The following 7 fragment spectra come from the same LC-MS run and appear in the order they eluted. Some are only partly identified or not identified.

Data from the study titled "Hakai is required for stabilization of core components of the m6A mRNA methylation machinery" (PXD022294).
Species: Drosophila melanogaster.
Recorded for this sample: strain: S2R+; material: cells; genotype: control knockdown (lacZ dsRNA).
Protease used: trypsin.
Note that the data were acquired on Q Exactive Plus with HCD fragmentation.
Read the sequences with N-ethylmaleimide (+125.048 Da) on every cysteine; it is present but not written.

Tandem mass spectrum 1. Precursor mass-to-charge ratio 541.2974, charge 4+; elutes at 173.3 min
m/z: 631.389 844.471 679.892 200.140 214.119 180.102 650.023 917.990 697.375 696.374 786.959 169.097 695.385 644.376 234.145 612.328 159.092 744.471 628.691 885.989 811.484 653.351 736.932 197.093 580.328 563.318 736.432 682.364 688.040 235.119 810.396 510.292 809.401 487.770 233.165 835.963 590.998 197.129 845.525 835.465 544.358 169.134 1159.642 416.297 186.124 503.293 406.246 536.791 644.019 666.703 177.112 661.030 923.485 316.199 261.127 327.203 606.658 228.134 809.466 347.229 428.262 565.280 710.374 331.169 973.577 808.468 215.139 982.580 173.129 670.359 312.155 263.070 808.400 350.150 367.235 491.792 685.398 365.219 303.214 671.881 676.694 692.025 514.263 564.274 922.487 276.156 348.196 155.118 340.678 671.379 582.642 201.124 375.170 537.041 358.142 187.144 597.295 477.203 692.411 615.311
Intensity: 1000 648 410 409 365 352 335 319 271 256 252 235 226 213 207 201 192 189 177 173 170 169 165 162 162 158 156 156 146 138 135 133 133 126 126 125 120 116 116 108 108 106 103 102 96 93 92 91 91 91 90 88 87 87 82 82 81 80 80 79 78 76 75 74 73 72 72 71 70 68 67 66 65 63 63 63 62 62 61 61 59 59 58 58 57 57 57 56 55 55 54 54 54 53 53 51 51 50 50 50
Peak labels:
y2: 303.214
y3: 416.297
y4: 544.358
y5: 631.389
y5++: 316.199
y6: 744.471
y7: 845.525
y8: 973.577
y10: 1159.642
y10++: 580.328
y11++: 644.376
y12++: 679.892
y13++: 736.432
y14++: 786.959
y15++: 844.471
y15+++: 563.318
y16++: 917.990
y16+++: 612.328
y17+++: 650.023
y17++++: 487.770
y18+++: 688.040
b2: 214.119
b3: 327.203
y3-NH3++: 200.140
y12-NH3++: 671.379
y15-H2O++: 835.465
y15-NH3++: 835.963
y16-CH4SO++: 885.989
b2-NH3: 197.093
a2: 186.124
parent-NH3++++: 536.791
int. IS-CO: 173.129
int. TI-CO: 187.144
int. TI-H2O: 197.129
int. IS: 201.124
int. TI: 215.139
int. NL: 228.134
int. LM[+15.9949]: 261.127
int. M[+15.9949]D: 263.070
int. NLM[+15.9949]: 375.170
int. LM[+15.9949]DT: 477.203
parent-NH3++++ iso1: 537.041
y12-NH3++ iso1: 671.881
y13++ iso1: 736.932
Plausible peptides:
  VNLM[+15.9949]DTIAKGEQTISQLRK isolated at M+1 (99%)

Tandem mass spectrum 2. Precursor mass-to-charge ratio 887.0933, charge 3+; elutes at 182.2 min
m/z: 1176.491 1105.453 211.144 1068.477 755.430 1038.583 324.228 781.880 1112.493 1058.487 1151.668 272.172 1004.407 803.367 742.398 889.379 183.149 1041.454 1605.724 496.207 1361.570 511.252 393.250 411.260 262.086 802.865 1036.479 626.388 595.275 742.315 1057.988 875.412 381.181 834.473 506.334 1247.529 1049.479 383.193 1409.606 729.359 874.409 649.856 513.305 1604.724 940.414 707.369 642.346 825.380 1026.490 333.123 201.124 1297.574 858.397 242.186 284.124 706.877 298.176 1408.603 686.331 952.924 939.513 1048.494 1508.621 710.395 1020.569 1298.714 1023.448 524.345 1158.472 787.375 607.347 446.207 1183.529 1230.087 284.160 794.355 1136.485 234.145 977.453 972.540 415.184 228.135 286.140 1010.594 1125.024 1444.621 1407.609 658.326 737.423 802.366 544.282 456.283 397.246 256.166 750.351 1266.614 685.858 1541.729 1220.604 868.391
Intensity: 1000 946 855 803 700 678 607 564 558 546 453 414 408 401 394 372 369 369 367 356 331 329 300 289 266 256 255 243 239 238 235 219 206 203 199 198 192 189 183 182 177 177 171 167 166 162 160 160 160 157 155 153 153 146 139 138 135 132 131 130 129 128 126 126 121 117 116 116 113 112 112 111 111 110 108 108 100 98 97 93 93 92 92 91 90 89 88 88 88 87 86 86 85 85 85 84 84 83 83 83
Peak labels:
y2: 234.145
y6: 742.315
y7: 889.379
y8: 1004.407
y9: 1105.453
y10: 1176.491
y11: 1247.529
y12: 1361.570
y13: 1508.621
y17++: 952.924
b2: 242.186
b4: 456.283
b5: 513.305
b6: 626.388
b7: 755.430
b9: 939.513
b10: 1038.583
b11: 1151.668
b12: 1298.714
b12++: 649.856
b13++: 706.877
b14++: 742.398
y10-H2O: 1158.472
b3-NH3: 324.228
b7-H2O: 737.423
b8-H2O: 834.473
b10-H2O: 1020.569
a10: 1010.594
int. PSV: 284.160
int. DGL: 286.140
int. M[+15.9949]NA: 333.123
int. PSVI: 397.246
int. DGLE: 415.184
int. IM[+15.9949]NA: 446.207
int. PSVIM[+15.9949]: 544.282
int. PSVIM[+15.9949]N: 658.326
Plausible peptides:
  IKVDGLEPSVIM[+15.9949]NAATDFMVDM[+31.9898]SK (65%)
  IKVDGLEPSVIM[+15.9949]NAATDFM[+31.9898]VDMSK (25%)
Too few site-determining ions to place the modification firmly.

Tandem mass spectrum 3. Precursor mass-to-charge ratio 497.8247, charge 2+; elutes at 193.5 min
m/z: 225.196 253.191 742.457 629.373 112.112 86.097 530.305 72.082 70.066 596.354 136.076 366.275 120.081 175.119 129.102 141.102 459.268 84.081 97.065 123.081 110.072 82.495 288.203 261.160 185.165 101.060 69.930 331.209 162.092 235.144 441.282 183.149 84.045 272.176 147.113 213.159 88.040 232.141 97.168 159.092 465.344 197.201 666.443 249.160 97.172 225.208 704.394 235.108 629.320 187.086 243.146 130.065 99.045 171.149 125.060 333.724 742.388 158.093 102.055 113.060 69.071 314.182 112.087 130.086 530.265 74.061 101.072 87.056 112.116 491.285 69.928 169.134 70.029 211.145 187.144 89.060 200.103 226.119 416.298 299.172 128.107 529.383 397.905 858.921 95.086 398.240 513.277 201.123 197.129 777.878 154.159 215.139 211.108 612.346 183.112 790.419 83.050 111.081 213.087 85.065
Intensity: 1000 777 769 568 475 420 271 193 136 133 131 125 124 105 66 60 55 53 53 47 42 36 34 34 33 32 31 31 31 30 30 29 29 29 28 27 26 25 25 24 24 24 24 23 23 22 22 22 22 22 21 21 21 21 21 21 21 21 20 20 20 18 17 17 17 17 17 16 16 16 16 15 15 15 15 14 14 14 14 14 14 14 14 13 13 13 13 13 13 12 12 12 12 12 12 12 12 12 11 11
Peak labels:
y1: 175.119
y2: 232.141
y3: 331.209
y4: 459.268
y5: 530.305
y6: 629.373
y7: 742.457
b2: 253.191
b3: 366.275
b4: 465.344
y1-NH3: 158.093
y3-NH3: 314.182
y5-NH3: 513.277
y6-NH3: 612.346
a1: 112.112
a2: 225.196
int. IV-CO: 185.165
int. AQ: 200.103
int. IV: 213.159
int. VAQ: 299.172
int. VAQV: 398.240
imm. V: 72.082
imm. Q-NH3: 84.045
imm. L/I: 86.097
imm. Q: 101.072
imm. R-NH3: 112.087
Plausible peptides:
  [+26.0157]-LLIVAQVGR (80%)

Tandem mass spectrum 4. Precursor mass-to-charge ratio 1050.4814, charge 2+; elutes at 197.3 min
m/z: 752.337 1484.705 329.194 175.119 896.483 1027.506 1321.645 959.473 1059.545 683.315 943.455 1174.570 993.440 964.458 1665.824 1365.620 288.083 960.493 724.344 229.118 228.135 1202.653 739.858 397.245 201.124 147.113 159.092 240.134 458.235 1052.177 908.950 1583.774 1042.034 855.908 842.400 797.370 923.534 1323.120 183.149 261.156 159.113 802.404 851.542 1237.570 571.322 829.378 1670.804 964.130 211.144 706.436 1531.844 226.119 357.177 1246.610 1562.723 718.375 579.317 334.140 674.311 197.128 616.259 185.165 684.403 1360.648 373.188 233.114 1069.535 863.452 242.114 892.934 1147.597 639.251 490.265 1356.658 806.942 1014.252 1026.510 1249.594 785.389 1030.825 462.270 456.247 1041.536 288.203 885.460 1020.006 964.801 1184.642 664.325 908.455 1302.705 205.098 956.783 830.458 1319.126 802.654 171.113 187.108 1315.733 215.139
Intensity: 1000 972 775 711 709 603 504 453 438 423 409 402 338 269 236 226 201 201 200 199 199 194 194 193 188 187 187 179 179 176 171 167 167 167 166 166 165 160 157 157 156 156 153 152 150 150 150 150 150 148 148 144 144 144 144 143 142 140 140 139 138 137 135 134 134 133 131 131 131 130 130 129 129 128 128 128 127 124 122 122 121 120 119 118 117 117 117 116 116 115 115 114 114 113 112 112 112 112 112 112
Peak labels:
y1: 175.119
y3: 329.194
y4: 458.235
y5: 571.322
y6: 684.403
y8: 896.483
y9: 1059.545
y10: 1174.570
y11: 1321.645
y12: 1484.705
y13: 1583.774
y14: 1670.804
b7: 616.259
y9-H2O: 1041.536
int. N[+0.9840]GD: 288.083
Plausible peptides:
  AAN[+0.9840]GDSVYFDYPDILEPGR (90%)

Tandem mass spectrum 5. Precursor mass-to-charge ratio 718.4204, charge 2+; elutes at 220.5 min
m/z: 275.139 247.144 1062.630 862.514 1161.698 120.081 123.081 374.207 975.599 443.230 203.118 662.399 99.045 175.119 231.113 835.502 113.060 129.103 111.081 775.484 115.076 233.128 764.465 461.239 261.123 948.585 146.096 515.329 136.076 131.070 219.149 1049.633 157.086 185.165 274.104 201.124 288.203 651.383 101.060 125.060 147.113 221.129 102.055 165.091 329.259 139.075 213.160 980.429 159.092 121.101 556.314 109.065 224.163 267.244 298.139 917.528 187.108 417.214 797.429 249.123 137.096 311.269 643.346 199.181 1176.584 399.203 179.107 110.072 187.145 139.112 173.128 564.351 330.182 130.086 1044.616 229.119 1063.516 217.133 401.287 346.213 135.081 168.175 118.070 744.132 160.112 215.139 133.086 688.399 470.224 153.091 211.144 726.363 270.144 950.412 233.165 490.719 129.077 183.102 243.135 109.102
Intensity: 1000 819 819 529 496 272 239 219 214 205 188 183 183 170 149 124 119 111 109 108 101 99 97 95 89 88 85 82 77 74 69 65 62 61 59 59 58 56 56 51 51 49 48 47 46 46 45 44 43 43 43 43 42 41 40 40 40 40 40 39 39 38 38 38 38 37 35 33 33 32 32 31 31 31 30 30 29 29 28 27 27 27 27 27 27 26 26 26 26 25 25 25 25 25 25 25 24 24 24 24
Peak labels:
y1: 175.119
y2: 288.203
y3: 401.287
y4: 515.329
y5: 662.399
y6: 775.484
y7: 862.514
y8: 975.599
y9: 1062.630
y10: 1161.698
b2: 275.139
b3: 374.207
b4: 461.239
y9-H2O: 1044.616
b4-H2O: 443.230
b5-H2O: 556.314
b6-H2O: 643.346
a2: 247.144
a3: 346.213
int. SL-CO: 173.128
int. VS: 187.108
int. SL: 201.124
imm. F: 120.081
Plausible peptides:
  [+26.0157]-TFVSLSLFNILR (65%)

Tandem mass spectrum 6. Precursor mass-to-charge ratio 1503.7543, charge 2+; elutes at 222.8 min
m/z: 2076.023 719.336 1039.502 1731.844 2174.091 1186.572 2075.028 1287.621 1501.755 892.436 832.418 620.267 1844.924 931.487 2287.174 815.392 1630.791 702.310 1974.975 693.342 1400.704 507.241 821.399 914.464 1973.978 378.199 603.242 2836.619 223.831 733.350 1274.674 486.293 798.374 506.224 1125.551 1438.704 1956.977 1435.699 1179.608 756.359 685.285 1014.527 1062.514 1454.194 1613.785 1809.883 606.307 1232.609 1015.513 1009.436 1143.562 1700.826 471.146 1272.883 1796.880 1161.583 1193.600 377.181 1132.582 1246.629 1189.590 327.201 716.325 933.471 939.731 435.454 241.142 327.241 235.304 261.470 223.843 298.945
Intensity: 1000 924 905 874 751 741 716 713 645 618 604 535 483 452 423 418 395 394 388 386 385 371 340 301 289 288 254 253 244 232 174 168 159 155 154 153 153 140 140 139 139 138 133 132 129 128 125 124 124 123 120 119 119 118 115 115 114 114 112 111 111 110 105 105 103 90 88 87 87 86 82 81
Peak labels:
y4: 378.199
y5: 507.241
y6: 606.307
y7: 693.342
y8: 821.399
y9: 892.436
y10: 1039.502
y11: 1186.572
y12: 1287.621
y13: 1400.704
y14: 1501.755
y15: 1630.791
y16: 1731.844
y17: 1844.924
y18: 1973.978
y19: 2075.028
y20: 2174.091
y21: 2287.174
b3: 377.181
b4: 506.224
b5: 620.267
b6: 719.336
b7: 832.418
b8: 931.487
b10: 1161.583
b11: 1274.674
y15-NH3: 1613.785
b5-NH3: 603.242
b6-NH3: 702.310
b7-NH3: 815.392
b8-NH3: 914.464
b9-H2O: 1014.527
b9-NH3: 1015.513
b10-H2O: 1143.562
int. NVI: 327.201
y18 iso1: 1974.975
y19 iso1: 2076.023
Plausible peptides:
  VNYENVIVTEITETLTFFAQSVESGSK isolated at M+1 (99%)

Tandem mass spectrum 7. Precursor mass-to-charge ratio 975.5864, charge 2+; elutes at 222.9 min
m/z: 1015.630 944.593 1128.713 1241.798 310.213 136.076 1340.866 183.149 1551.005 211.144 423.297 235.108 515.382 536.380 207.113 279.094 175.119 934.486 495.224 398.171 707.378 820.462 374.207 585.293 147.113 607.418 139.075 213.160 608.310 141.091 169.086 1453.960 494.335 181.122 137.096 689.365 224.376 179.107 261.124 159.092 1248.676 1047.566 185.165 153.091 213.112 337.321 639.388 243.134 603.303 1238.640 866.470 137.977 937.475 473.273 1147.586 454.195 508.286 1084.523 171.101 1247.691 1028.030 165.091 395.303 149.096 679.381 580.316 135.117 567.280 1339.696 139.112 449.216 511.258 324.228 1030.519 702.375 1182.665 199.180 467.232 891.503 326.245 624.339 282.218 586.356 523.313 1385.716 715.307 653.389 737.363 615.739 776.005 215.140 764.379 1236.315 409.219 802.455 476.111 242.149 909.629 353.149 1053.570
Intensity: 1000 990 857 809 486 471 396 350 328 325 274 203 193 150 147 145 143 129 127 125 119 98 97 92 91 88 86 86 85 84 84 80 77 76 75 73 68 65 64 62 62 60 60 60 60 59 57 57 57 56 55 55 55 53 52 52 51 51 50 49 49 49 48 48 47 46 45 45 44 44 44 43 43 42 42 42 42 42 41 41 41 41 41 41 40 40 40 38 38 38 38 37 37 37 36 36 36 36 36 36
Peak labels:
y1: 175.119
y3: 409.219
y4: 508.286
y8: 944.593
y9: 1015.630
y10: 1128.713
y11: 1241.798
y12: 1340.866
y13: 1453.960
y14: 1551.005
y14++: 776.005
b2: 235.108
b3: 398.171
b4: 495.224
b5: 608.310
b6: 707.378
b7: 820.462
b6-H2O: 689.365
b7-H2O: 802.455
a2: 207.113
a4: 467.232
a5: 580.316
a6: 679.381
int. PI-CO: 183.149
int. IV-CO: 185.165
int. PI: 211.144
int. IV: 213.160
int. YP: 261.124
int. PIV: 310.213
int. PLL: 324.228
int. IVL: 326.245
int. YPI: 374.207
int. PIVL: 423.297
int. YPIV: 473.273
int. PIVLI: 536.380
int. PIVLIA: 607.418
imm. Y: 136.076
Plausible peptides:
  SFYPIVLIAPLLLVFSR isolated at M+2 (99%)